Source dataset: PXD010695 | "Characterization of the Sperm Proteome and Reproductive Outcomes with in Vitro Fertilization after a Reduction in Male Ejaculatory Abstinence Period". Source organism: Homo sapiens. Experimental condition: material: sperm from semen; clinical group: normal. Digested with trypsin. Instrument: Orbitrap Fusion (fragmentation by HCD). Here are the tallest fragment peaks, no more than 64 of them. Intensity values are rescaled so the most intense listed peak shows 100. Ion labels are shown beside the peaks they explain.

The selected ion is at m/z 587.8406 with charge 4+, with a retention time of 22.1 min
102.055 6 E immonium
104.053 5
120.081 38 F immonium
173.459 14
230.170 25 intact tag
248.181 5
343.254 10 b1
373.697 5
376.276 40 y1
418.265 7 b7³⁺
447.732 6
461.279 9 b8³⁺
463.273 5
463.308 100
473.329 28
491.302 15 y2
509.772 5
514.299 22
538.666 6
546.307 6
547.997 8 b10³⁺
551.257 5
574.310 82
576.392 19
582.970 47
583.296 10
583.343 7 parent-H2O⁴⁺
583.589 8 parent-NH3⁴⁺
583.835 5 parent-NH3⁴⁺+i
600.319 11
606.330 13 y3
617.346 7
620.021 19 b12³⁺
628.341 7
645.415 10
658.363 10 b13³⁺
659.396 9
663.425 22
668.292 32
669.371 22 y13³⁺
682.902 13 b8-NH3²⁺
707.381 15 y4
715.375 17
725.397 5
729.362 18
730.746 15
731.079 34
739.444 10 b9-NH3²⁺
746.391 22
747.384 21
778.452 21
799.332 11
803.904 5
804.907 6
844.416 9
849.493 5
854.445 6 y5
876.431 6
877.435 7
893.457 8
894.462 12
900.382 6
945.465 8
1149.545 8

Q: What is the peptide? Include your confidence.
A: [TMT6plex]-LPK[TMT6plex]PSRDELFTDDK[TMT6plex]
Conf.: confident, 99%

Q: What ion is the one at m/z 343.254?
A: The peak at m/z 343.254 is b1: the first residue (L), charge 1+.